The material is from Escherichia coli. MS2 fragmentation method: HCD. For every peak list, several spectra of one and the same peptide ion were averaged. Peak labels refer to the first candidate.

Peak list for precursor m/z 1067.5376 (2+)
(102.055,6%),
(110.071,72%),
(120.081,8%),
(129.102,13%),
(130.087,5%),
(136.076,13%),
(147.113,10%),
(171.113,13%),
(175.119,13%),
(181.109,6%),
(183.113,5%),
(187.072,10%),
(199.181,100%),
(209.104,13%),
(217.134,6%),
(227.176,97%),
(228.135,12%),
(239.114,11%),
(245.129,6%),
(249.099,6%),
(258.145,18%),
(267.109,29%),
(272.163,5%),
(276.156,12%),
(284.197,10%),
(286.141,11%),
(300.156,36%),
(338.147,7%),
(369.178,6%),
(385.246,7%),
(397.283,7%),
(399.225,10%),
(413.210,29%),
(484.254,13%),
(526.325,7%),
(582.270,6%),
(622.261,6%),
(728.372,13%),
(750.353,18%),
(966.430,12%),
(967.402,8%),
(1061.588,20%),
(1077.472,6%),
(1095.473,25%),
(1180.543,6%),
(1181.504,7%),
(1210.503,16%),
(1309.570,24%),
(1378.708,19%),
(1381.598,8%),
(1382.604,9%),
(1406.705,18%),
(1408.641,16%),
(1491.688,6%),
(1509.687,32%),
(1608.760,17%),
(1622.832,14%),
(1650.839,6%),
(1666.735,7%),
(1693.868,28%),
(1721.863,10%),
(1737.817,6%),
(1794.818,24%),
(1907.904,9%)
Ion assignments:
147.11 → y1
276.16 → y2
484.25 → y4
728.37 → y6
966.43 → y8
1095.47 → y9
1210.50 → y10
1309.57 → y11
1408.64 → y12
1509.69 → y13
1608.76 → y14
1794.82 → y16
1907.90 → y17
227.18 → b2
397.28 → b4
526.33 → b5
1406.71 → b13
1650.84 → b15
1721.86 → b16
129.10 → y1-H2O
130.09 → y1-NH3
258.15 → y2-H2O
1077.47 → y9-H2O
1491.69 → y13-H2O
199.18 → a2
1378.71 → a13
1622.83 → a15
1693.87 → a16
171.11 → IG internal
181.11 → AH-CO internal
187.07 → GE internal
209.10 → AH internal
217.13 → PF-CO internal
239.11 → HE-CO internal
245.13 → PF internal
249.10 → HE-H2O internal
267.11 → HE internal
284.20 → LIG internal
286.14 → GEV internal
300.16 → IGE internal
338.15 → AHE internal
399.23 → IGEV internal
582.27 → PFAHE internal
102.06 → immonium E
110.07 → immonium H
120.08 → immonium F
Assignment: ILIGEVTVVDESEPFAHEK, carrying a sodium ion in place of a proton (+21.982 Da) at an undetermined site
Reliability: secure, 99%
Not ruled out: none
Source protein: Bifunctional aldehyde-alcohol dehydrogenase AdhE (adhE, P0A9Q7) | Protein positions: 318-336 | Protein's organism: Escherichia coli